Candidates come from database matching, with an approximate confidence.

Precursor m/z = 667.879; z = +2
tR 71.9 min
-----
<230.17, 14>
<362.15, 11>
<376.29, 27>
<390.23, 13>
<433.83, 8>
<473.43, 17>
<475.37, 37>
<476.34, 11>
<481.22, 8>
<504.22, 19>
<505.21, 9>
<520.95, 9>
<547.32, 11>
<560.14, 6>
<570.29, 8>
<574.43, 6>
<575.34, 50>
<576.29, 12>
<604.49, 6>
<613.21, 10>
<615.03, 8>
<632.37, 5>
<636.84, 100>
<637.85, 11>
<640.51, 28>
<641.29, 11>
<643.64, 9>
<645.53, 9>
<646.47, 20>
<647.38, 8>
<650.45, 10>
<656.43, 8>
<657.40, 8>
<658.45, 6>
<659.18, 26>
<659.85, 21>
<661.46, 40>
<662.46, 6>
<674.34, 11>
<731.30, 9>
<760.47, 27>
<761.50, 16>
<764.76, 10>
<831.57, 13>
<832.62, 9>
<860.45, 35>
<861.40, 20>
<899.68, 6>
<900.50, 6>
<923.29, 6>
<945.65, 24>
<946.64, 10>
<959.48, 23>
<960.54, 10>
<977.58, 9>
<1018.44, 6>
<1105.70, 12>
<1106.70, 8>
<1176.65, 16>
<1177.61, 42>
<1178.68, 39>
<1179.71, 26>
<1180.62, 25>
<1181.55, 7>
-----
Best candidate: [+229.1629]-C[+57.0215]NAVGEVK[+229.1629]
Match probability: 99%
Other candidates: none in contention
Elemental formula: C51[13C]8H101N13[15N]2O17S | Calculated monoisotopic mass: 1333.7430 Da | Intensity explained: 47% | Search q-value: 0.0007 | Protein's organism: Homo sapiens | Order taken from the database: none
Annotation:
-----
<230.17, 14> ?
<362.15, 11> a1
<376.29, 27> y1
<390.23, 13> b1
<433.83, 8> ?
<473.43, 17> y7++
<475.37, 37> y2
<476.34, 11> ?
<481.22, 8> ?
<504.22, 19> b2
<505.21, 9> ?
<520.95, 9> ?
<547.32, 11> a3
<560.14, 6> ?
<570.29, 8> ?
<574.43, 6> ?
<575.34, 50> b3
<576.29, 12> b3 isotope
<604.49, 6> y3
<613.21, 10> ?
<615.03, 8> ?
<632.37, 5> ?
<636.84, 100> ?
<637.85, 11> ?
<640.51, 28> ?
<641.29, 11> ?
<643.64, 9> ?
<645.53, 9> ?
<646.47, 20> ?
<647.38, 8> ?
<650.45, 10> ?
<656.43, 8> b4-H2O
<657.40, 8> b4-NH3
<658.45, 6> ?
<659.18, 26> parent-H2O++
<659.85, 21> ?
<661.46, 40> y4
<662.46, 6> y4 isotope
<674.34, 11> b4
<731.30, 9> b5
<760.47, 27> y5
<761.50, 16> y5 isotope
<764.76, 10> ?
<831.57, 13> y6
<832.62, 9> y6 isotope
<860.45, 35> b6
<861.40, 20> b6 isotope
<899.68, 6> ?
<900.50, 6> ?
<923.29, 6> ?
<945.65, 24> y7
<946.64, 10> y7 isotope
<959.48, 23> b7
<960.54, 10> b7 isotope
<977.58, 9> ?
<1018.44, 6> ?
<1105.70, 12> ?
<1106.70, 8> ?
<1176.65, 16> ?
<1177.61, 42> ?
<1178.68, 39> ?
<1179.71, 26> ?
<1180.62, 25> ?
<1181.55, 7> ?
-----

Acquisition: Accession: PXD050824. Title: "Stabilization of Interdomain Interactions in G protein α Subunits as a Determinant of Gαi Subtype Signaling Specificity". Source species: Homo sapiens. The proteins had been digested by trypsin. Recorded with CID fragmentation (instrument: Orbitrap Fusion). Expect fragment mass errors of up to 0.5 m/z.